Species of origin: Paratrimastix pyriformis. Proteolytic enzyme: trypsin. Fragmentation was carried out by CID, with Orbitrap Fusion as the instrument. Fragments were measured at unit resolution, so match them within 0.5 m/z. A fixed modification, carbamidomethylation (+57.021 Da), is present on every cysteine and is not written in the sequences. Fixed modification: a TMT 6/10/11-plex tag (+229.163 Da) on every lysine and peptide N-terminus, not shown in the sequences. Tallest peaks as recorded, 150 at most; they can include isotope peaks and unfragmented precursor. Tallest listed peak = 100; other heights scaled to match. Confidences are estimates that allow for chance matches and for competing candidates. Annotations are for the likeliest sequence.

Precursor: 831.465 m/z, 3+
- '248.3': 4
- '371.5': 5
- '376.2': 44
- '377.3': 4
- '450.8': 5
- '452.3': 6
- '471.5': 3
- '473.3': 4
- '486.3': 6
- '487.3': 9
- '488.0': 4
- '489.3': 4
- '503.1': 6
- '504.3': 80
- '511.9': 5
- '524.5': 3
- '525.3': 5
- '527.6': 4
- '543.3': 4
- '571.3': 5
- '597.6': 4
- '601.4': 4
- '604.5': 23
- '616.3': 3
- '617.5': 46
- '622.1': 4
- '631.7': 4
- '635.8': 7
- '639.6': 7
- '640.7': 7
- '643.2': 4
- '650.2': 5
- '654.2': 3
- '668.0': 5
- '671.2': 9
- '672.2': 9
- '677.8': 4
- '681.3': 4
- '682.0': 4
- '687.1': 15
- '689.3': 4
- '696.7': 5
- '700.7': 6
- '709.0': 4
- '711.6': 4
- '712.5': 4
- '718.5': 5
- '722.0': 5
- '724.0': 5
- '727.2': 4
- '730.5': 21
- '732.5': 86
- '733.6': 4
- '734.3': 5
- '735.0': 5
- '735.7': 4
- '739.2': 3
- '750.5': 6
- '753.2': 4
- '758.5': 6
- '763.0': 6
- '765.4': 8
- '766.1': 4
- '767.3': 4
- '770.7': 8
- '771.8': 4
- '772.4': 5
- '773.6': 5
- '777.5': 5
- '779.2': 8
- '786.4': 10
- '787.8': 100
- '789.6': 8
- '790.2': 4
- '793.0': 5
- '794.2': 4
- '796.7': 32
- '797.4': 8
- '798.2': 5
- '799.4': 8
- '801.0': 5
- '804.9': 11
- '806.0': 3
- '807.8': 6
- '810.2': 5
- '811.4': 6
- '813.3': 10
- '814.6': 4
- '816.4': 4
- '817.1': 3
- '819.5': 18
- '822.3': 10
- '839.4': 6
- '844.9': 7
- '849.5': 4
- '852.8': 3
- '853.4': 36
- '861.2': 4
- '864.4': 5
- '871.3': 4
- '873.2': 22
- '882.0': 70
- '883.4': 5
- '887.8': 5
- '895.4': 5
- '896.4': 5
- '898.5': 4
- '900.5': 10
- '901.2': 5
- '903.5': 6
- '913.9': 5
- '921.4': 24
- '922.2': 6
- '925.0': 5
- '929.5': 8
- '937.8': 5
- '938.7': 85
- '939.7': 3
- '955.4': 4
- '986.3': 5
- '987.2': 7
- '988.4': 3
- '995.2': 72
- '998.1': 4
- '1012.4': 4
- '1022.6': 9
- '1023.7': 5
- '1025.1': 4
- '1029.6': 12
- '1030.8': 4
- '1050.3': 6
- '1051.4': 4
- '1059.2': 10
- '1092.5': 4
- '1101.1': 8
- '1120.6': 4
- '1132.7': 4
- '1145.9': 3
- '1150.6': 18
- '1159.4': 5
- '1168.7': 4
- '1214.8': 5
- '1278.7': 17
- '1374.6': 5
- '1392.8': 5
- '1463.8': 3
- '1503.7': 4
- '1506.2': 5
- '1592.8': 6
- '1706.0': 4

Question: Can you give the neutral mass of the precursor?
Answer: The value is 2491.373 Da, the product of (m/z − 1.00728) and 3.

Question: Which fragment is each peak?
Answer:
376.2  y1+ +K
504.3  y2+ +Q
617.5  y3+ +L
730.5  y4+ +L
787.8  y5+ +G
900.5  y6+ +I
1029.6  y7+ +E
1214.8  y9+ +NA
786.4  y13++
543.3  b3+ +AEL
671.2  b4+ +Q
758.5  b5+ +S
921.4  b6+ +Y
1022.6  b7+ +T
1150.6  b8+ +Q
604.5  b9++ +G
1278.7  b10+ +A
1463.8  b12+ +NA
732.5  b12++
1592.8  b13+ +E
796.7  b13++
1706.0  b14+ +I
853.4  b14++
882.0  b15++ +G
938.7  b16++ +L
995.2  b17++ +L
1059.2  b18++ +Q
487.3  y2-NH3+
873.2  b15-H2O++
377.3  y1+ iso1
922.2  b6+ iso1
1023.7  b7+ iso1
1030.8  y7+ iso1

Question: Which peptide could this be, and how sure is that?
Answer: AELQSYTQGANAEIGLLQK
ID confidence: high, 99%
Lower-ranked matches: none